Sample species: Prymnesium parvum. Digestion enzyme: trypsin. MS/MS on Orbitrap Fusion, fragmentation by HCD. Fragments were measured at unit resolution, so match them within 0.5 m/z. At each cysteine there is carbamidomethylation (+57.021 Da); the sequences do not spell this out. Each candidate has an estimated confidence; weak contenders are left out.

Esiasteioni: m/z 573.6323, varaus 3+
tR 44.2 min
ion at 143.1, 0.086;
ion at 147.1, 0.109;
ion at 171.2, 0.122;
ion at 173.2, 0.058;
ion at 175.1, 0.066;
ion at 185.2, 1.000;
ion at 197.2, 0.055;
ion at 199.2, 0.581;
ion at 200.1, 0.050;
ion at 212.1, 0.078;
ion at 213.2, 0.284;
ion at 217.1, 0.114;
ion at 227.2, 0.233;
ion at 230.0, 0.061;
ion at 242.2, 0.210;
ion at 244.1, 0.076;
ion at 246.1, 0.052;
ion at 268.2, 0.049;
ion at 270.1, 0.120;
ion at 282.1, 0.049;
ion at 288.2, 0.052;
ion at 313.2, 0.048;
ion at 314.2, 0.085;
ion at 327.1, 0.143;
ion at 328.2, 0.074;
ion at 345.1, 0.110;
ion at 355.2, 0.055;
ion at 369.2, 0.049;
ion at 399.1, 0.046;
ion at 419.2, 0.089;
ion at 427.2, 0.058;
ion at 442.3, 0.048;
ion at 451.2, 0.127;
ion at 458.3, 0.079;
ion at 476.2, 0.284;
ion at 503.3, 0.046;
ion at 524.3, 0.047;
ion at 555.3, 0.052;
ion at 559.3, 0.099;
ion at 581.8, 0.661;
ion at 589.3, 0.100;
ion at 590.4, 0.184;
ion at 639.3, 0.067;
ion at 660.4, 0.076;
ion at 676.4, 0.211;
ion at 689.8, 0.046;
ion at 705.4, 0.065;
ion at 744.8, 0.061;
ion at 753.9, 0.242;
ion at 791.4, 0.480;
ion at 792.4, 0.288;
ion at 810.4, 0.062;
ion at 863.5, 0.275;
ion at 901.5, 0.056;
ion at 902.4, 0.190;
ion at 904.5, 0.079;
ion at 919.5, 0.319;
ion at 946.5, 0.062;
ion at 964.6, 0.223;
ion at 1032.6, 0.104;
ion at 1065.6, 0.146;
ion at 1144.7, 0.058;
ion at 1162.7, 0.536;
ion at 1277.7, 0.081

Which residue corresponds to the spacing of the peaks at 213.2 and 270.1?
A residue mass of 57.0, that of glycine (G), matches the observed gap of 56.9.

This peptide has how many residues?
Residue count: 17.

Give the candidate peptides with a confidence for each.
1) VLGATDPTTASDSSLRK 0.99

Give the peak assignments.
y1 at 147.1, b4(2+) at 171.2, a2 at 185.2, b2 at 213.2, a3 at 242.2, b3 at 270.1, a4 at 313.2, b8-H2O(2+) at 369.2, b5 at 442.3, y4 at 503.3, y10-H2O(2+) at 524.3, y11(2+) at 581.8, y5 at 590.4, y12(2+) at 639.3, y13(2+) at 689.8, y6 at 705.4, y15-H2O(2+) at 744.8, y15(2+) at 753.9, y7 at 792.4, y16(2+) at 810.4, y8 at 863.5, y9-H2O at 946.5, y9 at 964.6, y10 at 1065.6, y11-H2O at 1144.7, y11 at 1162.7, y12 at 1277.7

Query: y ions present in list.
y1, y4, y5, y6, y7, y8, y9, y10, y11, y12, y13, y15 and y16.

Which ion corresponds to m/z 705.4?
It is y6 at m/z 705.4: the last 6 residues (DSSLRK), charge 1+.

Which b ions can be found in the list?
b2, b3, b4 and b5.

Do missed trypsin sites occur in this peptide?
Yes: after R16 (1 in all).